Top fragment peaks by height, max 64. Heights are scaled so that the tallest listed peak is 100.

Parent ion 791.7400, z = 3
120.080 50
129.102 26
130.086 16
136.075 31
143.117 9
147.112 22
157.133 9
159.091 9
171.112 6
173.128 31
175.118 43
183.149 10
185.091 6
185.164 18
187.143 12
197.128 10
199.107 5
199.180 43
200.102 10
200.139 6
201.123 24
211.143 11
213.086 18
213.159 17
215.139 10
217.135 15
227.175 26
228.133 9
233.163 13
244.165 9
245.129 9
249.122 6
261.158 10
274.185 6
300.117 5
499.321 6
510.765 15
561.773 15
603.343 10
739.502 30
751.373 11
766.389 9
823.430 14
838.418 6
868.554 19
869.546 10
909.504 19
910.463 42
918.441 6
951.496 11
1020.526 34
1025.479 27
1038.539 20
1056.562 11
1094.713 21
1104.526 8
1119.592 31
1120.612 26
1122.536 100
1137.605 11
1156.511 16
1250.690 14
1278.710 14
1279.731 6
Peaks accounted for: Imm-Y = 136.075; int AV-CO = 143.117; int AV = 171.112; int SL-CO = 173.128; y1 = 175.118; int IP-CO = 183.149; int PD-CO = 185.091; int VI-CO = 185.164; int AQ = 200.102; int SL = 201.123; int IP = 211.143; int PD = 213.086; int VI = 213.159; a2 = 217.135; b2 = 245.129; y2 = 274.185; int PDS = 300.117; b10-H2O++ = 510.765; y10++ = 561.773; y5 = 603.343; b15-H2O++ = 766.389; y7 = 823.430; b8 = 838.418; y8 = 910.463; b9 = 951.496; b10-H2O = 1020.526; y9 = 1025.479; b10 = 1038.539; y10-H2O = 1104.526; b11-H2O = 1119.592; y10 = 1122.536; b11 = 1137.605; b12 = 1250.690
Candidates:
1) MLAQAVHSLSVIPDSGYISEVR via the M+1 peak - 0.90
Monoisotopic mass: 2371.2206 Da | Cleavages seen: 12 of 21 | From protein: TNF receptor-associated factor 6 (TRAF6, Q9Y4K3) | Position in protein: 272-293 | Taxon: Homo sapiens

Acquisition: Origin (species): Homo sapiens. Conditions of this sample: run type: fraction series; strain: HEK293; material: cells; dose: 1 mg peptide; fraction: 03. The protease used was trypsin. Note that fragmentation was by HCD.